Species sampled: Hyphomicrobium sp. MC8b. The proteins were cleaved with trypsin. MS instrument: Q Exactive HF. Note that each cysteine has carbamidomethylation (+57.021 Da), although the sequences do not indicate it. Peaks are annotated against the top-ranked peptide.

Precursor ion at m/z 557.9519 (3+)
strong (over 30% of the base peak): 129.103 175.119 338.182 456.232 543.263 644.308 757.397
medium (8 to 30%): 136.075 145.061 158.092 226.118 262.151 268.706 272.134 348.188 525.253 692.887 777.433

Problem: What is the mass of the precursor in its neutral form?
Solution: Subtract 1.00728 from the m/z and multiply the result by 3: 1670.834 Da.

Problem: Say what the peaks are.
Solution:
mz,ion
175.119,y1 +R
262.151,y2 +S
456.232,y4 +GH
543.263,y5 +S
272.134,y5(2+)
644.308,y6 +T
757.397,y7 +I
692.887,y12(2+)
158.092,y1-NH3
525.253,y5-H2O
145.061,a2

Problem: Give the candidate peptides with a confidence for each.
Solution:
#1 DGDKERLTITSGHSR (prob. 99%)

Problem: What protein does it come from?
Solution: Beta sliding clamp (SAMN04488557_0021, A0A1I7MTF9, Hyphomicrobium facile), residues 92 to 106 (not unique: other genes encoding it, 1).

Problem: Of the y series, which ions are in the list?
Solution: y1, y2, y4, y5, y6, y7 and y12.